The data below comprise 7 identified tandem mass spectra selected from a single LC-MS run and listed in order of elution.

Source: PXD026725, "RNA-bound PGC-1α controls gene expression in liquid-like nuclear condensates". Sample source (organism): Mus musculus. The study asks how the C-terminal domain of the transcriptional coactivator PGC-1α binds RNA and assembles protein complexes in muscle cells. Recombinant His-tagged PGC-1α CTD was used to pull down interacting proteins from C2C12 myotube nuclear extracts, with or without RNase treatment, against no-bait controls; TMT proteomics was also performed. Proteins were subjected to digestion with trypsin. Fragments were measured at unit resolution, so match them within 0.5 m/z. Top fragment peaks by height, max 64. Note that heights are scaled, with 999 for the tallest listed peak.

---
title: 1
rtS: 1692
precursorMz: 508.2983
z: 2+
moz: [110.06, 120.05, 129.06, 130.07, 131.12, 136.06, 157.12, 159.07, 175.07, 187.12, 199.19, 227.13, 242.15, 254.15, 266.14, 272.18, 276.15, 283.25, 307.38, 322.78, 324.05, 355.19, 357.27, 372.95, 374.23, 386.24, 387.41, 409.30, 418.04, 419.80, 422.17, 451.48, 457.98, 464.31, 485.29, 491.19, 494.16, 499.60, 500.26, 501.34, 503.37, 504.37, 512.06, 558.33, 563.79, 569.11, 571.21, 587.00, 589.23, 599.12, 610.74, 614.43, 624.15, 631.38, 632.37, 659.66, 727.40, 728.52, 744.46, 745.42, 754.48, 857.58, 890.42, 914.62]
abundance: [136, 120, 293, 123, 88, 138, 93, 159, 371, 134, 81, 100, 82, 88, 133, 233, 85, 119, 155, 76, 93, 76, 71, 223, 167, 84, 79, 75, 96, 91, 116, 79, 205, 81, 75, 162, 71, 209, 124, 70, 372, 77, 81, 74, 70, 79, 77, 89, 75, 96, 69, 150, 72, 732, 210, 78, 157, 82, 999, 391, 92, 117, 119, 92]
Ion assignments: [(175.07, "y1"), (374.23, "y3"), (503.37, "y4"), (631.38, "y5"), (744.46, "y6"), (372.95, "y6^2+"), (857.58, "y7"), (914.62, "y8"), (457.98, "y8^2+"), (159.07, "b2"), (272.18, "b3"), (157.12, "y1-18"), (727.40, "y6-17"), (254.15, "b3-18"), (499.60, "prec-18^2+"), (504.37, "y4 13C"), (632.37, "y5 13C"), (728.52, "y6-17 13C"), (745.42, "y6 13C")]
Leading candidate: TGILQEAKR [0.99]
Bonds covered: 7 of 8
Species: Mus musculus

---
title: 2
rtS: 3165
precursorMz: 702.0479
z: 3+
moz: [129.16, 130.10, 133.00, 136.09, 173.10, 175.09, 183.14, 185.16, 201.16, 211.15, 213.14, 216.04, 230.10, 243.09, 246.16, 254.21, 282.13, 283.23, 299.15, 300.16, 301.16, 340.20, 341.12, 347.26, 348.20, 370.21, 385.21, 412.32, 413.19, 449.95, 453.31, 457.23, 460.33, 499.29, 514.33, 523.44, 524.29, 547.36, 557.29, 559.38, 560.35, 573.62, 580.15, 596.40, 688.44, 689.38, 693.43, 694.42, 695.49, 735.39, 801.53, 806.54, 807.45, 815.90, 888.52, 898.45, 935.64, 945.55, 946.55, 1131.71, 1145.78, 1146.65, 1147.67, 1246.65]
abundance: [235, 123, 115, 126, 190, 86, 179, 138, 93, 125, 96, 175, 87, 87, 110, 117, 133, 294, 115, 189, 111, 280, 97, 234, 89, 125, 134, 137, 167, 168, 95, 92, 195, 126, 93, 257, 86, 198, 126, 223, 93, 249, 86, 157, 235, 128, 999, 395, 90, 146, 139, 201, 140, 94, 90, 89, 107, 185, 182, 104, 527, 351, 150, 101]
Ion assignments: [(412.32, "y3"), (499.29, "y4"), (596.40, "y5"), (693.43, "y6"), (347.26, "y6^2+"), (806.54, "y7"), (935.64, "y8"), (1145.78, "y10"), (573.62, "y10^2+"), (688.44, "b7"), (129.16, "y1-18"), (213.14, "b2-18"), (300.16, "b3-18"), (689.38, "b7 13C"), (694.42, "y6 13C"), (1146.65, "y10 13C")]
Leading candidate: ETSLEGATAVPLEIPPSHKK [0.90]
Bonds covered: 8 of 19
Species: Mus musculus

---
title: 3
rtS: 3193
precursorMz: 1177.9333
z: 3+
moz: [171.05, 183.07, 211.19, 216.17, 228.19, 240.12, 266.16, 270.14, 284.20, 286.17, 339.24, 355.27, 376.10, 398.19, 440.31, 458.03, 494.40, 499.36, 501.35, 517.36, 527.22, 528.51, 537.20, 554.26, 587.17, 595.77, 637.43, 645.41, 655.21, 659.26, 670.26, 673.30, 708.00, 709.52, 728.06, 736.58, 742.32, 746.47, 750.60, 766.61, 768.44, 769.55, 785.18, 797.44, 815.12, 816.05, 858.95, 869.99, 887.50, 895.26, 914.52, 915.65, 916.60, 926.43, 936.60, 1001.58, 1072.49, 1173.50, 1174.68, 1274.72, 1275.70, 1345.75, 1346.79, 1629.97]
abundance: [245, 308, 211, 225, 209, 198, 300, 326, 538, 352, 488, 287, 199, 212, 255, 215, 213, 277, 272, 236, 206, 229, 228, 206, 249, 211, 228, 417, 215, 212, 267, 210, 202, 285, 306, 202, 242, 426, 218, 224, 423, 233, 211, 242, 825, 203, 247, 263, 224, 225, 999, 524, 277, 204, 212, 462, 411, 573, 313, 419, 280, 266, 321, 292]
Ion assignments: [(517.36, "y4"), (645.41, "y5"), (746.47, "y6"), (914.52, "y8"), (458.03, "y8^2+"), (1001.58, "y9"), (501.35, "y9^2+"), (1072.49, "y10"), (1274.72, "y12"), (1345.75, "y13"), (673.30, "y13^2+"), (766.61, "y15^2+"), (815.12, "y16^2+"), (858.95, "y17^2+"), (183.07, "b2-18"), (284.20, "b3-18"), (494.40, "b5-18"), (499.36, "y4-18 or b9-18^2+"), (1173.50, "y23^2+ or y11"), (915.65, "y8 13C"), (1275.70, "y12 13C")]
Leading candidate: LSTPLQTNC[Carbamidomethyl]TASESVVQSPSVATTASPATKEQIK [0.90]
Bonds covered: 11 of 33
Species: Mus musculus

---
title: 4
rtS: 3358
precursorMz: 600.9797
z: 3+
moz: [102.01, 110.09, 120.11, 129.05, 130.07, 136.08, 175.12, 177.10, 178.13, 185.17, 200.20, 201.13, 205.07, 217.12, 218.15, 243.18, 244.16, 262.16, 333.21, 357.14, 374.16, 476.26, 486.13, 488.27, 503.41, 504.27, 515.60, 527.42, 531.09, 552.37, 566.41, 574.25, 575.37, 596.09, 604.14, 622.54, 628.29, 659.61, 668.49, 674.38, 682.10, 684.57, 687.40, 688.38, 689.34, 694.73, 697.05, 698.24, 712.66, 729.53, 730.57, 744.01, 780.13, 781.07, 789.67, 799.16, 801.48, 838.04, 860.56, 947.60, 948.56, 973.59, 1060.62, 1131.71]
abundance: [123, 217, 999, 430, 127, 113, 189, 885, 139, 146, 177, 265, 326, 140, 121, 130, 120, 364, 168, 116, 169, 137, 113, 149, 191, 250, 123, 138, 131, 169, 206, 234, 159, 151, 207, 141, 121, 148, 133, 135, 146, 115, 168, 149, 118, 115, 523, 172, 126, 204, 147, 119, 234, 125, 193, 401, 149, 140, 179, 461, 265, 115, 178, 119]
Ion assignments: [(218.15, "y2"), (476.26, "y4"), (860.56, "y8"), (947.60, "y9"), (1060.62, "y10"), (531.09, "y10^2+"), (1131.71, "y11"), (566.41, "y11^2+"), (668.49, "y13^2+"), (697.05, "y14^2+"), (799.16, "y16^2+"), (205.07, "b2"), (262.16, "b3"), (129.05, "y1-18"), (200.20, "y2-18"), (201.13, "y2-17"), (177.10, "a2"), (120.11, "Imm-F"), (948.56, "y9 13C")]
Leading candidate: GFGFGGFAISAGKKEEAK [0.99]
Bonds covered: 10 of 17
Species: Mus musculus

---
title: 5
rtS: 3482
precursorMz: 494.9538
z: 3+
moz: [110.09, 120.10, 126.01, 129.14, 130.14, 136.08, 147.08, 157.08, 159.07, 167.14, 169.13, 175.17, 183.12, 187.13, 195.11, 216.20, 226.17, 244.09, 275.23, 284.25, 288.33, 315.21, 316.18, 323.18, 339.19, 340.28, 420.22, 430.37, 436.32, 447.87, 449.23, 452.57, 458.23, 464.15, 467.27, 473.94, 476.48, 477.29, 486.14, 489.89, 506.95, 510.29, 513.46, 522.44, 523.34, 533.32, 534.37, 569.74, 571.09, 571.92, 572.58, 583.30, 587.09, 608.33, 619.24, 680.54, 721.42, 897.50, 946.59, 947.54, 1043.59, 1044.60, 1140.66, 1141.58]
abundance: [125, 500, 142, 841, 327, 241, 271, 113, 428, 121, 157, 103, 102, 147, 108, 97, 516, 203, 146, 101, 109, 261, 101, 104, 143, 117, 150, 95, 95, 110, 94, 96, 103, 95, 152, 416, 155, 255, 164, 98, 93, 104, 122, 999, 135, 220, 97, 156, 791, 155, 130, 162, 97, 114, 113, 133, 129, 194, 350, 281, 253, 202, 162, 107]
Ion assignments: [(147.08, "y1"), (275.23, "y2"), (608.33, "y4"), (721.42, "y5"), (946.59, "y7"), (473.94, "y7^2+"), (1043.59, "y8"), (522.44, "y8^2+"), (1140.66, "y9"), (571.09, "y9^2+"), (187.13, "b2"), (244.09, "b3"), (129.14, "y1-18"), (169.13, "b2-18"), (226.17, "b3-18"), (216.20, "a3"), (315.21, "a4"), (120.10, "Imm-F"), (159.07, "Imm-W"), (1044.60, "y8 13C"), (1141.58, "y9 13C")]
Leading candidate: VSGVPPPQIFWKK [0.99]
Bonds covered: 9 of 12
Species: Mus musculus

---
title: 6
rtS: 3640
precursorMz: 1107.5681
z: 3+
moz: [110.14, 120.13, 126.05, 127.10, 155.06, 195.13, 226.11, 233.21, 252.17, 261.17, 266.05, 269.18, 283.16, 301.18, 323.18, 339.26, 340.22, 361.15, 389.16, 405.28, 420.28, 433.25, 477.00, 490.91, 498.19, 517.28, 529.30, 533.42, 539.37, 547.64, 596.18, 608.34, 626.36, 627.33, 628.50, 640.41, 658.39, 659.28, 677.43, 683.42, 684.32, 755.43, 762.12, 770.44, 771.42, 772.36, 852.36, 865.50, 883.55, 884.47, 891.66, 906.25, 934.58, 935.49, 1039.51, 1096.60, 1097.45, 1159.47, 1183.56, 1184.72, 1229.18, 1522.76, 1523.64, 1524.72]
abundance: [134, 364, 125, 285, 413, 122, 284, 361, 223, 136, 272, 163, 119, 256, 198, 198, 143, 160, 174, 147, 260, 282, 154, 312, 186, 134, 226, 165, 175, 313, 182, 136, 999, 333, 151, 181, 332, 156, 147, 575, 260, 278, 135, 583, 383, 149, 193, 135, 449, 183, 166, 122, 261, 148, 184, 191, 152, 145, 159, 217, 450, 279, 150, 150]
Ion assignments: [(301.18, "y3"), (529.30, "y5"), (626.36, "y6"), (683.42, "y7"), (770.44, "y8"), (883.55, "y9"), (1039.51, "y11"), (1096.60, "y12"), (1183.56, "y13"), (261.17, "b2"), (389.16, "b3"), (195.13, "b3^2+"), (640.41, "b6"), (865.50, "b9"), (226.11, "y2-18"), (283.16, "y3-18"), (608.34, "y6-18"), (233.21, "a2"), (361.15, "a3"), (934.58, "a10"), (762.12, "y17^2+ or b15^2+"), (1522.76, "y17 or b15"), (110.14, "Imm-H"), (120.13, "Imm-F"), (627.33, "y6 13C"), (684.32, "y7 13C"), (884.47, "y9 13C"), (1097.45, "y12 13C")]
Leading candidate: LFQGPPPGAPPTHPQLYPGNASGGVLSGPPMGPK [0.90]
Bonds covered: 13 of 33
Species: Mus musculus

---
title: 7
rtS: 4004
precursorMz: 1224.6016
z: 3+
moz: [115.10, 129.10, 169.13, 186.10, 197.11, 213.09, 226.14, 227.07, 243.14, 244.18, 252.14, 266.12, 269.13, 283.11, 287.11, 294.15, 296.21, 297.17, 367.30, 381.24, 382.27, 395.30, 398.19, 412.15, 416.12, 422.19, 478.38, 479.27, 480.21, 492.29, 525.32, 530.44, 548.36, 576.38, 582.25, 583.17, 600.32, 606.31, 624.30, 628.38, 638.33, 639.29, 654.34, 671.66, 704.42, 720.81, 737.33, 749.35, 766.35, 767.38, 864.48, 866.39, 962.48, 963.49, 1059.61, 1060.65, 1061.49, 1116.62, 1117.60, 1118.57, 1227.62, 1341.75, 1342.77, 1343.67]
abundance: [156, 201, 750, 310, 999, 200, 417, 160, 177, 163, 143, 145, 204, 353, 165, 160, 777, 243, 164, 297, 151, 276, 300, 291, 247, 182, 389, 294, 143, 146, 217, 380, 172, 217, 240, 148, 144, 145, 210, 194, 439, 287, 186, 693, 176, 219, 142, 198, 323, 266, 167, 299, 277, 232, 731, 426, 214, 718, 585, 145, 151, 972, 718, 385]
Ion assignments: [(294.15, "y2"), (381.24, "y3"), (478.38, "y4"), (638.33, "y5"), (766.35, "y6"), (962.48, "y8"), (1059.61, "y9"), (530.44, "y9^2+"), (1116.62, "y10"), (1341.75, "y12"), (186.10, "b2"), (287.11, "b3"), (416.12, "b4"), (628.38, "b6"), (129.10, "y1-18"), (749.35, "y6-17"), (1227.62, "y11-17"), (169.13, "b2-17"), (269.13, "b3-18"), (398.19, "b4-18"), (600.32, "a6"), (1060.65, "y9 13C"), (1117.60, "y10 13C"), (1342.77, "y12 13C")]
Leading candidate: GQTEPDPAQDIELELDGQPVVVPQGPPVQC[Carbamidomethyl]PSFK [0.90]
Bonds covered: 13 of 33
Species: Mus musculus